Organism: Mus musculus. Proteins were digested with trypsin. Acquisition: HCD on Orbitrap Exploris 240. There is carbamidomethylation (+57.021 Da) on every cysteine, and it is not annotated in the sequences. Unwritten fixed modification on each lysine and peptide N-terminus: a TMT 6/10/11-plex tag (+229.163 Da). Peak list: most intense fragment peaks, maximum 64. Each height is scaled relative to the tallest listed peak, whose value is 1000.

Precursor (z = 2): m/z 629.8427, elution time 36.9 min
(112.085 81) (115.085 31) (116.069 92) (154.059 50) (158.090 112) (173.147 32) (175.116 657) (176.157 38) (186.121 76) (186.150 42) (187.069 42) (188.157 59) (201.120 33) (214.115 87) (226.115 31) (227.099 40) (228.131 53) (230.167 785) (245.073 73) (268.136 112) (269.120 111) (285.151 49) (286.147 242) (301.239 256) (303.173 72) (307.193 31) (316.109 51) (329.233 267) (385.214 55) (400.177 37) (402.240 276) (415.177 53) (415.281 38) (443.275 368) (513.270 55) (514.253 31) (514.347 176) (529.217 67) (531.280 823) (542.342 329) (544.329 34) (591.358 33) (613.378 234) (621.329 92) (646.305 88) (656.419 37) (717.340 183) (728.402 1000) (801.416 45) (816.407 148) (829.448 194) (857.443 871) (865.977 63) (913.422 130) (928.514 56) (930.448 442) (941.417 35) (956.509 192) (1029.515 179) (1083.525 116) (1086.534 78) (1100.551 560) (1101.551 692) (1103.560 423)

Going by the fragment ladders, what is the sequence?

Given a precursor m/z of 629.8427 and a charge of 2+, the neutral mass equals 1257.671 Da.

y series, read from the C-terminus, beginning at water plus a proton (19.018):
y1 175.116: +156.098 = R
y2 303.173: +128.057 = Q
y3 402.240: +99.067 = V
y4 531.280: +129.040 = E
y5 646.305: +115.025 = D
y6 717.340: +71.035 = A
y7 816.407: +99.067 = V
y8 930.448: +114.041 = N
Taking the last y ion from MH+ leaves 328.23 = V with the terminal +229.16

b series, N-terminal residue first, counted from a proton (1.007):
b1 329.233: +328.226 = V with the terminal +229.16
b2 443.275: +114.042 = N
b3 542.342: +99.067 = V
b4 613.378: +71.036 = A
b5 728.402: +115.024 = D
b6 857.443: +129.041 = E
b7 956.509: +99.066 = V
From the final b ion to the whole peptide (MH+ minus water): 284.16 = possibly Q + R (order not shown)

For the matched peptide, VNVADEVQR, the calculated mass is 1257.688 Da.

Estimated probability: 99%
Fragment annotation:
  175.116 y1+
  303.173 y2+
  402.240 y3+
  531.280 y4+
  646.305 y5+
  717.340 y6+
  816.407 y7+
  930.448 y8+
  329.233 b1+
  443.275 b2+
  542.342 b3+
  613.378 b4+
  728.402 b5+
  857.443 b6+
  956.509 b7+
  158.090 y1-NH3+
  286.147 y2-NH3+
  385.214 y3-NH3+
  513.270 y4-H2O+
  514.253 y4-NH3+
  913.422 y8-NH3+
  301.239 a1+
  415.281 a2+
  514.347 a3+
  829.448 a6+
  928.514 a7+
  621.329 p-NH3++
  186.121 internal-NV-CO
  187.069 internal-AD
  214.115 internal-NV
  228.131 internal-VQ
  245.073 internal-DE
  285.151 internal-NVA
  316.109 internal-ADE
  400.177 internal-NVAD
  415.177 internal-VADE
  112.085 immonium R-NH3
  230.167 intact tag